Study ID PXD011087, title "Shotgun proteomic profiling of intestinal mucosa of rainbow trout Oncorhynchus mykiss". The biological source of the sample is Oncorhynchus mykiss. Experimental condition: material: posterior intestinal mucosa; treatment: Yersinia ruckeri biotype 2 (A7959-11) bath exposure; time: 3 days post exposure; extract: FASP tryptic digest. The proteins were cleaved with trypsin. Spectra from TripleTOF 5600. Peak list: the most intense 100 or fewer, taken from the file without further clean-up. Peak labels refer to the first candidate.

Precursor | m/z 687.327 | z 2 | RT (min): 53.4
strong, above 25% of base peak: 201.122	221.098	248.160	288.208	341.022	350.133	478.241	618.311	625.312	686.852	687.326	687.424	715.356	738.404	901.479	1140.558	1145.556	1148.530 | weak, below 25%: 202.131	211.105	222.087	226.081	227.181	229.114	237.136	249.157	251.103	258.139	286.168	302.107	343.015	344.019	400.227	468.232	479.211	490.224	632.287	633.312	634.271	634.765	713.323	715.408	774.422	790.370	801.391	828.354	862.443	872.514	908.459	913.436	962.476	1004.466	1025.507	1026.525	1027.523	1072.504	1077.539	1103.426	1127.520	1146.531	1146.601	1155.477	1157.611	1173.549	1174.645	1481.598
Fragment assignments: 248.160 y2+ +TK, 625.312 y5+ +FTE, 738.404 y6+ +I, 901.479 y7+ +Y, 1145.556 y9+ +ED, 1127.520 y9-H2O+, 211.105 b2-H2O+, 201.122 a2+, 687.326 precursor++, 479.211 internal FTET
Peptide: EVEDYIFTETK 99%
PTMs: none | Formula: C62H92N12O23 | Monoisotopic mass: 1372.6398 Da | Explained intensity: 28% | Bond coverage: 5 of 10 | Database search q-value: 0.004